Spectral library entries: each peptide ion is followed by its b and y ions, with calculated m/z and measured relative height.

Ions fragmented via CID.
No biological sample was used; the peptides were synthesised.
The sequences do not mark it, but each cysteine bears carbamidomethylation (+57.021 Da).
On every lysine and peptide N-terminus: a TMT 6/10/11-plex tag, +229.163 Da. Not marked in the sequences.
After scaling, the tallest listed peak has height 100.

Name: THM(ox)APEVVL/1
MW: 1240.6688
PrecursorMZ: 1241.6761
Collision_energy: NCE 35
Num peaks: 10
468.277 11 b2
556.334 2 y5
615.312 17 b3
627.371 1 y6
686.349 35 b4
774.407 1 y7
911.466 12 y8
912.445 22 b6
1011.513 57 b7
1110.582 100 b8

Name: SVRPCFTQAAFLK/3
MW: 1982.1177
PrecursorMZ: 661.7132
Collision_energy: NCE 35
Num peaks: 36
286.690 5 b3^2+
317.202 4 b1
318.718 2 y3^2+
335.216 3 b4^2+
376.276 66 y1
415.231 5 b5^2+
416.271 6 b2
488.765 10 b6^2+
489.360 68 y2
539.289 14 b7^2+
572.372 11 b3
577.842 2 y8^2+
603.319 100 b8^2+
636.428 85 y3
638.837 92 b9^2+
669.424 1 b4
674.356 91 b10^2+
706.384 5 y10^2+
707.465 70 y4
747.890 81 b11^2+
778.502 49 y5
784.434 9 y11^2+
804.432 35 b12^2+
829.455 2 b5
833.969 11 y12^2+
906.561 23 y6
976.524 3 b6
1007.609 7 y7
1077.571 4 b7
1154.677 1 y8
1205.630 4 b8
1276.667 3 b9
1347.704 7 b10
1411.760 3 y10
1494.772 5 b11
1607.857 3 b12

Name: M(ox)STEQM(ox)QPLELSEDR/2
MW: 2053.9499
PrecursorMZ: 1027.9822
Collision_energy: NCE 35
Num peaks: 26
290.146 6 y2
377.206 11 b1
419.188 6 y3
464.238 6 b2
506.221 25 y4
565.285 6 b3
619.305 72 y5
694.328 28 b4
748.347 25 y6
822.386 19 b5
839.883 3 y14^2+
861.431 6 y7
958.484 100 y8
969.422 44 b6
1086.543 28 y9
1097.480 39 b7
1233.578 14 y10
1307.617 11 b9
1361.637 28 y11
1436.660 33 b10
1490.679 11 y12
1549.744 14 b11
1591.727 8 y13
1678.759 22 y14
1765.819 8 b13
1880.845 28 b14

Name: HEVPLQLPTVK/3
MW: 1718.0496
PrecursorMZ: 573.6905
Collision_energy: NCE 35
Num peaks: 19
337.226 50 y4^2+
376.276 18 y1
393.768 15 y5^2+
403.242 2 b5^2+
457.797 2 y6^2+
467.271 92 b6^2+
475.344 11 y2
496.272 1 b2
523.813 100 b7^2+
562.866 7 y8^2+
576.392 2 y3
595.340 20 b3
622.864 5 b9^2+
672.398 12 b10^2+
673.445 98 y4
786.529 7 y5
805.477 5 b5
933.536 9 b6
1046.620 23 b7

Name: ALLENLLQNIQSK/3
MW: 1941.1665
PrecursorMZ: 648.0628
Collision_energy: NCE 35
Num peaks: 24
296.187 2 y3^2+
352.729 3 y4^2+
376.276 36 y1
409.750 3 y5^2+
414.291 2 b2
463.308 36 y2
473.780 12 y6^2+
527.375 3 b3
530.322 5 y7^2+
586.864 5 y8^2+
591.366 100 y3
656.418 1 b4
704.450 7 y4
708.406 1 y10^2+
764.948 2 y11^2+
770.461 8 b5
818.493 7 y5
821.490 2 y12^2+
883.545 13 b6
946.552 4 y6
996.629 12 b7
1124.688 6 b8
1238.731 1 b9
1351.815 2 b10

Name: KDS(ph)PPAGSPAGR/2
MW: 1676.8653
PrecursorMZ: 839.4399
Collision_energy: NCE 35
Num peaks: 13
400.230 4 y4
487.262 1 y5
544.284 2 y6
587.428 4 b1
615.321 1 y7
702.455 52 b2
712.374 5 y8
723.873 1 b10^2+
752.384 2 b11^2+
809.426 100 y9
976.425 24 y10
1091.452 1 y11
1134.596 1 b6

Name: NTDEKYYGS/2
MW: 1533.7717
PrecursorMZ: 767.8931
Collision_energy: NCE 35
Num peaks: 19
344.213 15 b1
423.732 1 y5^2+
445.261 8 b2
488.253 6 y6^2+
489.198 3 y4
523.798 28 b5^2+
545.766 2 y7^2+
560.288 100 b3
596.290 4 y8^2+
605.329 40 b6^2+
686.861 63 b7^2+
689.330 32 b4
715.372 4 b8^2+
846.456 22 y5
975.498 87 y6
1046.588 3 b5
1090.525 12 y7
1191.573 11 y8
1209.652 2 b6

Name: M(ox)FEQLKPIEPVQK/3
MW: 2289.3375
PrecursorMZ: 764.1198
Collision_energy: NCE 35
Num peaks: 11
376.276 22 y1
504.334 11 y2
626.362 78 b6^2+
698.950 44 y8^2+
700.456 89 y4
731.431 100 b8^2+
795.952 44 b9^2+
829.498 11 y5
894.459 11 b5
958.042 22 b12^2+
1039.635 78 y7

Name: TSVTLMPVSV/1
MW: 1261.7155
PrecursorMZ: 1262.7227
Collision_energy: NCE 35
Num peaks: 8
418.250 5 b2
517.318 13 b3
618.366 35 b4
731.450 78 b5
862.491 100 b6
959.543 5 b7
1058.612 31 b8
1145.644 18 b9

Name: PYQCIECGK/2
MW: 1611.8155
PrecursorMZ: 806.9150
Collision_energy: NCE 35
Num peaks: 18
327.223 1 b1
376.276 24 y1
433.297 40 y2
490.286 36 b2
562.276 1 y7^2+
593.328 100 y3
618.345 63 b3
643.807 4 y8^2+
722.370 80 y4
778.376 60 b4
835.455 48 y5
891.460 52 b5
995.485 84 y6
1020.502 88 b6
1123.544 41 y7
1180.533 25 b7
1237.554 17 b8
1286.607 23 y8

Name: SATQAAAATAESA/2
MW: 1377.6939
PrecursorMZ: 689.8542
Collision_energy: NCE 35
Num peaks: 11
306.130 9 y3
377.167 9 y4
478.214 27 y5
549.251 45 y6
617.346 64 b4
620.289 27 y7
759.420 36 b6
830.457 64 b7
901.494 100 b8
1002.542 45 b9
1073.579 18 b10

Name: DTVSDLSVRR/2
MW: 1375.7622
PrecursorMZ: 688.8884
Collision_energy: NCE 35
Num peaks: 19
315.706 6 y5^2+
331.220 2 y2
345.197 21 b1
430.288 2 y3
446.245 4 b2
517.320 64 y4
545.313 7 b3
601.833 26 b9^2+
630.405 74 y5
632.345 6 b4
745.432 3 y6
747.372 100 b5
832.464 4 y7
860.456 4 b6
931.532 2 y8
947.488 4 b7
1032.580 21 y9
1046.557 5 b8
1202.658 65 b9

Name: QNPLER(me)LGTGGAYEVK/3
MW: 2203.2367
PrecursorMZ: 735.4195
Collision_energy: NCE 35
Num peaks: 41
358.229 25 b1
376.276 49 y1
384.229 3 y4^2+
419.747 2 y5^2+
472.272 43 b2
475.344 56 y2
476.769 17 y7^2+
491.288 15 b6^2+
527.293 4 y8^2+
547.830 7 b7^2+
569.324 7 b3
576.340 11 b8^2+
604.387 48 y3
612.345 7 y10^2+
626.864 11 b9^2+
655.375 20 b10^2+
682.409 28 b4
683.886 32 b11^2+
697.404 72 y11^2+
719.404 33 b12^2+
761.925 11 y12^2+
767.450 44 y4
800.936 26 b13^2+
811.451 42 b5
818.467 7 y13^2+
838.487 14 y5
865.457 99 b14^2+
866.993 74 y14^2+
895.509 21 y6
914.991 55 b15^2+
924.015 100 y15^2+
952.530 27 y7
981.568 9 b6
1053.578 10 y8
1094.652 6 b7
1110.599 20 y9
1151.673 2 b8
1223.683 14 y10
1252.721 2 b9
1366.764 1 b11
1437.801 1 b12

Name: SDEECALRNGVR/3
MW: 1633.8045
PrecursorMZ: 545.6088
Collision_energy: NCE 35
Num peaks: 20
175.119 13 y1
317.202 3 b1
331.209 9 y3
357.722 2 y6^2+
393.241 6 y7^2+
432.229 55 b2
445.252 19 y4
473.256 100 y8^2+
537.777 16 y9^2+
561.272 37 b3
595.787 10 b8^2+
602.299 87 y10^2+
652.809 7 b9^2+
659.812 6 y11^2+
681.319 31 b10^2+
690.314 49 b4
730.854 64 b11^2+
850.345 6 b5
921.382 10 b6
1034.466 2 b7